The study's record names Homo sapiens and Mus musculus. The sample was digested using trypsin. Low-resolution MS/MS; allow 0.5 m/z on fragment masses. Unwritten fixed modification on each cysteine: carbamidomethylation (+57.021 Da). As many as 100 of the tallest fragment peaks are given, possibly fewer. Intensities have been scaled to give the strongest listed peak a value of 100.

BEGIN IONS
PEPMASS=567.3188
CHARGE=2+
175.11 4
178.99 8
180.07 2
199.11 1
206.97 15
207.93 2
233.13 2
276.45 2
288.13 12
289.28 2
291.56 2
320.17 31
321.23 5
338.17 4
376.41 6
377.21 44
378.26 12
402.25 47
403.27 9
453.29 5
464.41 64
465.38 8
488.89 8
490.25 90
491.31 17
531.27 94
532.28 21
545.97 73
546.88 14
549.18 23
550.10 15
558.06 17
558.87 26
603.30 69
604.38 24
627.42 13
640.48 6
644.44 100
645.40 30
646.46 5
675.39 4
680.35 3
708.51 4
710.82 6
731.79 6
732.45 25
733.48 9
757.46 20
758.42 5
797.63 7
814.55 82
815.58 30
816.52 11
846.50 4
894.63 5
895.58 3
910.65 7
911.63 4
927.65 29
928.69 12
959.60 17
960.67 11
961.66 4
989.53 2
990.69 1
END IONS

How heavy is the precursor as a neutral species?
Mass (neutral) 1132.623 Da, computed as (m/z − 1.00728) × 2.

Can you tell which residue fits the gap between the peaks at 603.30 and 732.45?
Spacing 129.15 -> glutamate (E), residue mass 129.04.

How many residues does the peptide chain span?
It contains 9 residues.

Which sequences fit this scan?
(+43.01)-YLGLLENLR
Match confidence: 90%
Lower-ranked matches: none

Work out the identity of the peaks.
mz,ion
644.44,y5
531.27,y4
490.25,b4
814.55,y7
603.30,b5
464.41,y8++
402.25,y3
377.21,b3
320.17,b2
815.58,y7 13C
645.40,y5 13C
927.65,y8
732.45,b6
604.38,b5 13C
532.28,y4 13C
757.46,y6
491.31,b4 13C
959.60,b8
206.97,b1
627.42,y5-NH3
928.69,y8 13C
288.13,y2
378.26,b3 13C
960.67,b8 13C
733.48,b6 13C
403.27,y3 13C
178.99,a1
758.42,y6 13C
175.11,y1
846.50,b7

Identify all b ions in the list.
b1, b2, b3, b4, b5, b6, b7 and b8.

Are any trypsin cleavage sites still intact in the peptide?
None present.

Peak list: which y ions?
y1, y2, y3, y4, y5, y6, y7 and y8.

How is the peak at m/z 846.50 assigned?
The signal at m/z 846.50 is annotated b7: the first 7 residues (YLGLLEN), charge 1+.